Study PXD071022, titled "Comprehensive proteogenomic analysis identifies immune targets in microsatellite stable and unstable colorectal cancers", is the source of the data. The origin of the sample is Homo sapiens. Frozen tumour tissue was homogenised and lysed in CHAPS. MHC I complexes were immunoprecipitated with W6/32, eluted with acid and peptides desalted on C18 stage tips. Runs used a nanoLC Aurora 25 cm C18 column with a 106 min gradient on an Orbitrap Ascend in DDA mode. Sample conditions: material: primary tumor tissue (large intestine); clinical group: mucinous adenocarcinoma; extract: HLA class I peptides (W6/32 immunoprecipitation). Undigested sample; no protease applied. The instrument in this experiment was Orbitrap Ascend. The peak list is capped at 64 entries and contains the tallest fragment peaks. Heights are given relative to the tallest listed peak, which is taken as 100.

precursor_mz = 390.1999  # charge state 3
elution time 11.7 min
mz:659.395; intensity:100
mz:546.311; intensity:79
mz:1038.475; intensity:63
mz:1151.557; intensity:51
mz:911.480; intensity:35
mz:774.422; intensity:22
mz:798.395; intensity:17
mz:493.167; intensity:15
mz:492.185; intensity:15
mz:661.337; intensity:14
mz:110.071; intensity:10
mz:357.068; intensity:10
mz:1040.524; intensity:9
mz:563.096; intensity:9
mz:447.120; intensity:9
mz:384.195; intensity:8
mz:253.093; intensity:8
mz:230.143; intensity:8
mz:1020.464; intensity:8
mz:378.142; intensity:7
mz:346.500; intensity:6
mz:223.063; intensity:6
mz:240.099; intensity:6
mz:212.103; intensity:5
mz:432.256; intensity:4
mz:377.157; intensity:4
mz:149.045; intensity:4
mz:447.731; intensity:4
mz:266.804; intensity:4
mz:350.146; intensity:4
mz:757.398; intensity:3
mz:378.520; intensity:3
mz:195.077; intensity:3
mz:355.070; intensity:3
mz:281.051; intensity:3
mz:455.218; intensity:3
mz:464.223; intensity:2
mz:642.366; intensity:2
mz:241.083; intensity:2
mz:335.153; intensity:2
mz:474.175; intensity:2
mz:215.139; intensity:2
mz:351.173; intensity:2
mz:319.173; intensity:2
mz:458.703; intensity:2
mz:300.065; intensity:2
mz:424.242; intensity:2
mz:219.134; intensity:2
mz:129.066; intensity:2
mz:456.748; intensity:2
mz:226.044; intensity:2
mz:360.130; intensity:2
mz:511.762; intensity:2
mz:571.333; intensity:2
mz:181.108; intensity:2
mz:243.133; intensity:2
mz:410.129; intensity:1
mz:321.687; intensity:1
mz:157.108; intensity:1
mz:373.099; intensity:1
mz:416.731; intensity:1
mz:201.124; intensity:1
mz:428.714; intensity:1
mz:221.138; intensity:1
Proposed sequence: QEHDARGRSI (0.99)
Molecular formula: C46H77N19O17 | Monoisotopic mass: 1167.5745 Da | Precursor error: +2.9 ppm | Bonds covered: 6 of 9 | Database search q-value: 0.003 | Protein: Tyrosine-protein phosphatase non-receptor type 23 (PTPN23, Q9H3S7) | Residues: 1202-1211 | Species: Homo sapiens | Measured neutral mass: 1167.578 Da | Stretches of unproven order: A5-R6, G7-R8, S9-I10
Fragment matches: y6 (659.395), y8 (911.480), y7 (774.422), b4-NH3 (493.167), b4-H2O (492.185), immonium H (110.071), y9 (1040.524), prec-H2O+++ (384.195), int. HD (253.093), b9-NH3 (1020.464), b3-NH3 (378.142), b2-H2O (240.099), y4 (432.256), b3-H2O (377.157), y8-NH3++ (447.731), y7-NH3 (757.398), y6-NH3 (642.366), b2-NH3 (241.083), y2 (219.134), y9-H2O++ (511.762), y5-NH3 (571.333), y6-NH3++ (321.687), y2-H2O (201.124)